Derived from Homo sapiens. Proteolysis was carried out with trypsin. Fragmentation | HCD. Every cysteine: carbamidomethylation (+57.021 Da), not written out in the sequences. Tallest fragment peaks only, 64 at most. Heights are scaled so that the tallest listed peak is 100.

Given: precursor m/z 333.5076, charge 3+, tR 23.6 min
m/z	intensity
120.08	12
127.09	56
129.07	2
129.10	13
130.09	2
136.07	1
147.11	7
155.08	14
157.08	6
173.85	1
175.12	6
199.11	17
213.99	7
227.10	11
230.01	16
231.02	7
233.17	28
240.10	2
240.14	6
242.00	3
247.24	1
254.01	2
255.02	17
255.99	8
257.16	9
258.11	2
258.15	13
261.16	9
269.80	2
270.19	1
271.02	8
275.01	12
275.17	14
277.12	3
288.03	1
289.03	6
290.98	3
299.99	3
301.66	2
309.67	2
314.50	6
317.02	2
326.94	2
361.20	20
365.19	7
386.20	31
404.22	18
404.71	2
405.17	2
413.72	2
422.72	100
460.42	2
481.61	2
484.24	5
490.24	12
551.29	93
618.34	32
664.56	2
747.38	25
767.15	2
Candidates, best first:
- GPPEKEWR | 99%
Mods: none; Precursor error: +2.8 ppm; Explained intensity: 41%; Bond coverage: 7 of 7; Source protein: Eukaryotic translation initiation factor 3 subunit A (EIF3A, Q14152); Residues: 912-919; Observed mass: 997.501 Da; Order taken from the database: none
Ion assignments:
mz,ion
422.72,y6++
127.09,a2+
618.34,y4+
747.38,y5+
361.20,y2+
155.08,b2+
490.24,y3+
365.19,y5-H2O++
314.50,y7+++
175.12,y1+
484.24,PEKE internal
413.72,y6-H2O++
309.67,y4++